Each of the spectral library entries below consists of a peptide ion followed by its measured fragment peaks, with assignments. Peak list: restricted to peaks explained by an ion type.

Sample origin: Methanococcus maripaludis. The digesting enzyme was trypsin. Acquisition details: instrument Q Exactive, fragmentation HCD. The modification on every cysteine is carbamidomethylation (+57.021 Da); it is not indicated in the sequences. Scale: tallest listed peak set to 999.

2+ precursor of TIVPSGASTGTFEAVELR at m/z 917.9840
157.098 90 int. PS-CO
175.120 441 y1
185.093 116 int. PS
187.145 699 a2
215.140 795 b2
216.099 94 int. SGA
224.104 85 int. PSG-H2O
242.114 120 int. PSG
288.204 221 y2
313.152 245 int. PSGA
314.208 84 b3
417.247 129 y3
587.352 139 y5
716.398 116 y6
752.377 129 y15-H2O++
761.383 710 y15++
810.916 132 y16++
863.465 161 y7
964.512 122 y8
1021.533 393 y9
1122.583 272 y10
1209.614 433 y11
1280.653 105 y12
1337.675 206 y13
1424.704 238 y14
1521.758 999 y15
Posterior probability: 99%